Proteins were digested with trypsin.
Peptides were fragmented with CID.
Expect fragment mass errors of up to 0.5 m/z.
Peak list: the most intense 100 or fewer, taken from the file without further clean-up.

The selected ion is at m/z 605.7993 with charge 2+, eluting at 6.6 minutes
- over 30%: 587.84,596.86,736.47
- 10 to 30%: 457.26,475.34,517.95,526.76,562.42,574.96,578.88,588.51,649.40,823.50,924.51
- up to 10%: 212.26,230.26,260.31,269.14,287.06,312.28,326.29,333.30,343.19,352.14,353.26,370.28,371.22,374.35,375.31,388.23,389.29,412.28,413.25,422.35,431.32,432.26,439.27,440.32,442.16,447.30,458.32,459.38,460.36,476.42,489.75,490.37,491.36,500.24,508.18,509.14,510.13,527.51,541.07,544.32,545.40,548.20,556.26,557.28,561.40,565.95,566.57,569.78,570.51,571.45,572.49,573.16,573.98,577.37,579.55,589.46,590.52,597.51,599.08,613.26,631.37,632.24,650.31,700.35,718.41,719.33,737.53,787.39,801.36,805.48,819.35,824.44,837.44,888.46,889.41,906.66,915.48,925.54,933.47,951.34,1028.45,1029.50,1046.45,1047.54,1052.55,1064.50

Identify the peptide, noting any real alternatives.
GTQTSSSSTNLK
Probability: 99%

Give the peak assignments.
260.31: y2, 370.28: b4-18, 374.35: y3, 375.31: y3+i, 388.23: b4, 389.29: b4+i, 457.26: b5-18, 458.32: b5-18+i, 475.34: b5 or y4, 517.95: y10-18^2, 526.76: y10^2, 562.42: y5, 596.86: precursor-18^2, 649.40: y6 or b7, 736.47: y7, 737.53: y7+i, 819.35: b9-18, 823.50: y8, 824.44: y8+i, 924.51: y9, 925.54: y9+i, 933.47: b10-18, 951.34: b10, 1046.45: b11-18, 1064.50: b11

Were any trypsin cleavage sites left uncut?
It has none.